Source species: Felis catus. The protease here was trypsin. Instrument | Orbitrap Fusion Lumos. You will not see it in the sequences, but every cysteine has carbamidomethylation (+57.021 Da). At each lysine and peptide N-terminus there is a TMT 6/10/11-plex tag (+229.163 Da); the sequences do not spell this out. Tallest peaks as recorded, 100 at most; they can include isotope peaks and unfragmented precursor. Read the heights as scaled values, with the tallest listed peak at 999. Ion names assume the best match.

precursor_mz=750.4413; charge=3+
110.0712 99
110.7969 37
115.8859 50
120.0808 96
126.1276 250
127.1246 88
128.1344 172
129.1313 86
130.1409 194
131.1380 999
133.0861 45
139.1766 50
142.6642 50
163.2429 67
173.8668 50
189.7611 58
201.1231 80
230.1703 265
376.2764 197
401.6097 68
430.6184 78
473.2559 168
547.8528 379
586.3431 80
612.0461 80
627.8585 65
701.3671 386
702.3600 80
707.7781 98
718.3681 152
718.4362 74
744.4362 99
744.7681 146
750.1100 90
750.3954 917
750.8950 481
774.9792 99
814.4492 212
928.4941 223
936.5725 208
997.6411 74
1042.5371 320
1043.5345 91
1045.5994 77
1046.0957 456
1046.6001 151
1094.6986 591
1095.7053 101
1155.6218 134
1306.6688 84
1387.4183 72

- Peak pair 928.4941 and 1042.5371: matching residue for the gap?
  The gap is 114.0430, which matches asparagine (N), residue mass 114.0429.

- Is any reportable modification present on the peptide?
  None.

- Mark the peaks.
  - reporter ion, 126.1276
- reporter ion, 127.1246
- reporter ion, 128.1344
- reporter ion, 129.1313
- reporter ion, 130.1409
- reporter ion, 131.1380
- whole tag, 230.1703
- y1, 376.2764
- b2, 473.2559
- y5^2, 547.8528
- b3, 586.3431
- b4, 701.3671
- y8^2, 718.4362
- parent-H2O^3, 744.4362
- parent-H2O^3 iso1, 744.7681
- y9^2, 774.9792
- b5, 814.4492
- b6, 928.4941
- y4, 997.6411
- b7, 1042.5371
- b7 iso1, 1043.5345
- y5, 1094.6986
- y5 iso1, 1095.7053
- b8, 1155.6218

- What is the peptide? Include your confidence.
  QDLDINNIPTYKK (0.99)

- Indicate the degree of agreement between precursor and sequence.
  Using the theoretical m/z of 750.4418, one obtains an error of -0.7 ppm.

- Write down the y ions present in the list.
  y1, y4, y5, y8 and y9.

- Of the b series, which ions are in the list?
  b2, b3, b4, b5, b6, b7 and b8.